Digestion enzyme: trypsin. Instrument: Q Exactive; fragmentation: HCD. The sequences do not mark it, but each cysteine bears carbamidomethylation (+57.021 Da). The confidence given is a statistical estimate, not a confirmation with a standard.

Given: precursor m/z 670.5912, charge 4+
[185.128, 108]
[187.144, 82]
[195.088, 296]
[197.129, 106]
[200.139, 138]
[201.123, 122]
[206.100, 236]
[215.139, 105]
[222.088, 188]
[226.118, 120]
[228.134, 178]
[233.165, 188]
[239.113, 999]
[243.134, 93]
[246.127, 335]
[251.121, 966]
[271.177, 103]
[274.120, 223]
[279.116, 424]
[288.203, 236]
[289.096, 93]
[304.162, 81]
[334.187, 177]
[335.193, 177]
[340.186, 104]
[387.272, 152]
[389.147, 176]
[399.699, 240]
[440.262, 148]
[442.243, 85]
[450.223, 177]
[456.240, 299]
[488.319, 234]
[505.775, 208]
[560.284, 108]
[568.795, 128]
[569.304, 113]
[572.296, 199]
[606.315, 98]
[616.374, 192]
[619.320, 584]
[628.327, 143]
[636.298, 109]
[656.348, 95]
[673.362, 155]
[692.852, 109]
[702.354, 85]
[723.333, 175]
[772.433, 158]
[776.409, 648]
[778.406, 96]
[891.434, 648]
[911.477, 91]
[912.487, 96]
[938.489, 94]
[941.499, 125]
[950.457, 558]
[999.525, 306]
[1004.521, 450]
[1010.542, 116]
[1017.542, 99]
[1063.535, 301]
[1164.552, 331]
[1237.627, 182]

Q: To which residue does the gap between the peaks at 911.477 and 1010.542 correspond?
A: Gap: 99.065 | Match: valine (V) | Residue mass: 99.068

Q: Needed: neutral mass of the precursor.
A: It is 2678.336 Da, since (m/z − 1.00728) × 4 gives that value.

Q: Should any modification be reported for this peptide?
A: No, none.

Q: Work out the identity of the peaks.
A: 197.129 = int. PV, 201.123 = int. TV, 215.139 = int. EL-CO, 239.113 = b2, 243.134 = int. EL, 246.127 = int. LC-CO, 271.177 = y2-NH3, 274.120 = int. LC, 288.203 = y2, 289.096 = int. CQ, 334.187 = int. HPV, 340.186 = int. PEL, 387.272 = y3, 389.147 = int. CLD, 399.699 = b7++, 456.240 = b8++, 488.319 = y4, 505.775 = b9++, 560.284 = int. PVHPE, 568.795 = b11-H2O++, 572.296 = b5, 616.374 = y5, 619.320 = b12-H2O++, 628.327 = b12++, 692.852 = b13-H2O++, 776.409 = y6, 891.434 = y7, 911.477 = b8, 912.487 = b8 iso1, 1004.521 = y8, 1010.542 = b9, 1164.552 = y9, 1237.627 = b12-H2O

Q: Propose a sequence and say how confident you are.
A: THPVHPELVSGTFLCLDCQTVIR
Assignment confidence: very strong, 99%
Other possibilities: nothing close

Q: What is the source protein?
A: DNA replication licensing factor MCM6 (MCM6, Q14566), residues 144 to 166.

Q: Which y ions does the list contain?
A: y2, y3, y4, y5, y6, y7, y8 and y9.

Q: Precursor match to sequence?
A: A theoretical m/z of 670.5900 puts the error at +1.8 ppm.

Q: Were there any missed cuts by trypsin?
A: No missed sites.